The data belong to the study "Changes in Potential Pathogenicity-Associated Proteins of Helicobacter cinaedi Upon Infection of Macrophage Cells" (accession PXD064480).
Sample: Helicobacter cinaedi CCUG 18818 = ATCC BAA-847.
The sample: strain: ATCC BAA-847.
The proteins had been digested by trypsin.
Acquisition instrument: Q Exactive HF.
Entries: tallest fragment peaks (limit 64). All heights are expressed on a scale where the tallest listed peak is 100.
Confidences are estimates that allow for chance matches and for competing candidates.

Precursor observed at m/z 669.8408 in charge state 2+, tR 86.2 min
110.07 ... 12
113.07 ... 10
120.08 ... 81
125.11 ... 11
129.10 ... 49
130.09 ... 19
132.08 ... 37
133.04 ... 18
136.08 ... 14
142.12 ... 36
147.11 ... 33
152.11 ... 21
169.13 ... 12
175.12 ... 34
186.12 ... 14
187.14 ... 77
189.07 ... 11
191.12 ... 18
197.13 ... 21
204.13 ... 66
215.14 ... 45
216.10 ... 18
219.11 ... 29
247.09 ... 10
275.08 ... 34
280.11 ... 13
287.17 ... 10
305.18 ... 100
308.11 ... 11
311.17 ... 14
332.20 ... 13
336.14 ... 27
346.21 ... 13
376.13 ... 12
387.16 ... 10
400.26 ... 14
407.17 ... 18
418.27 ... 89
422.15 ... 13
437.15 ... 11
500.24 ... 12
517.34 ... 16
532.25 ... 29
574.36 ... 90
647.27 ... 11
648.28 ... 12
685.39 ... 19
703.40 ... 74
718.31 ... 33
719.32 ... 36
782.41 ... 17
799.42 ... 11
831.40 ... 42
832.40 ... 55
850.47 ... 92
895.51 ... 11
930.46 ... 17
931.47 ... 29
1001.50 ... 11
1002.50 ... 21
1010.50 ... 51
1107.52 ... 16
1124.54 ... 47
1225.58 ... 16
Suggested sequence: LTNC[Carbamidomethyl]FEGVLTGK
Estimated confidence: secure
PTMs: carbamidomethylation on C4
Monoisotopic mass: 1337.6649 Da
Protein match: Glutamate dehydrogenase (gdhA, A0AAI8MPV1)
Residues: 183-194
Organism: Helicobacter cinaedi
Precursor neutral mass: 1337.667 Da
Stretches of unproven order: none
What each peak is: imm F (120.08) | y1-H2O (129.10) | y1-NH3 (130.09) | imm C(cam) (133.04) | y1 (147.11) | y2-H2O (186.12) | a2 (187.14) | b2-H2O (197.13) | y2 (204.13) | b2 (215.14) | internal TN (216.10) | internal NC[Carbamidomethyl]-CO (247.09) | internal NC[Carbamidomethyl] (275.08) | internal C[Carbamidomethyl]F-CO (280.11) | y3-H2O (287.17) | y3 (305.18) | internal C[Carbamidomethyl]F (308.11) | b3-H2O (311.17) | internal TNC[Carbamidomethyl] (376.13) | y4-H2O (400.26) | y4 (418.27) | internal NC[Carbamidomethyl]F (422.15) | internal C[Carbamidomethyl]FE (437.15) | y5 (517.34) | y6 (574.36) | y7-H2O (685.39) | y7 (703.40) | y8 (850.47) | y9 (1010.50) | y10-NH3 (1107.52) | y10 (1124.54) | y11 (1225.58)
Further peaks fit a co-eluting peptide: GMFAVIADQNDR/2 at m/z 668.82, with y1 (175.12) | b2 (189.07) | b3 (336.14) | b4 (407.17) | y4 (532.25) | y6 (718.31) | y7 (831.40) | y8 (930.46) | y9 (1001.50)